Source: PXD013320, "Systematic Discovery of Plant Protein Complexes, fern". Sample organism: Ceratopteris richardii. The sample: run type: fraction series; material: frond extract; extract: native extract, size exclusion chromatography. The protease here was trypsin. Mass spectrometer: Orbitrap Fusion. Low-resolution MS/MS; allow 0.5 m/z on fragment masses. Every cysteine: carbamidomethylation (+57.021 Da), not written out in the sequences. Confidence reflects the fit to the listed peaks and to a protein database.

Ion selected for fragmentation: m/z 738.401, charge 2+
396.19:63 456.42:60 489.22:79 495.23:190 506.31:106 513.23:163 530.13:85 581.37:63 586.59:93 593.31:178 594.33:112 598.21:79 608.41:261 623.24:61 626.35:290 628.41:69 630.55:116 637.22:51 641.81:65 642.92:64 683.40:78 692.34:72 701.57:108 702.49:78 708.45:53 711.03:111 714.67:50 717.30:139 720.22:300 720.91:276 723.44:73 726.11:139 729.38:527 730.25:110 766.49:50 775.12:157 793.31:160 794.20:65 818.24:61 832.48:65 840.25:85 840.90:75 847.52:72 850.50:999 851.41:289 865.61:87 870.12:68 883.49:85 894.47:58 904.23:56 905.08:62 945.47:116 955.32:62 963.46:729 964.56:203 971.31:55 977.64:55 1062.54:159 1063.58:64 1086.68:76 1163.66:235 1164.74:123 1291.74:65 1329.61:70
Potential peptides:
* ALGATVIGTVSTEEK, 0.99
Molecular formula: C63H110N16O24; Calculated mass: 1474.7879 Da; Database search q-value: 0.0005; Protein: Probable quinone oxidoreductase (KP509_16G055800, A0A8T2T4R8); Organism: Ceratopteris richardii; Residues whose order the peaks leave open: A1-L2, G3-A4, T12-E14
Explained peaks:
y8: 850.50
y9: 963.46
prec-H2O++: 729.38
b7: 626.35
y8 isotope: 851.41
b7-H2O: 608.41
y11: 1163.66
y9 isotope: 964.56
b6-H2O: 495.23
y5: 593.31
b6: 513.23
y7: 793.31
y10: 1062.54
y11 isotope: 1164.74
y9-H2O: 945.47
y4: 506.31
b10: 883.49
y4-NH3: 489.22
b8: 683.40
y6: 692.34
b14: 1329.61
y7 isotope: 794.20
y13: 1291.74
y8-H2O: 832.48
y10 isotope: 1063.58
b5-H2O: 396.19
b9-H2O: 766.49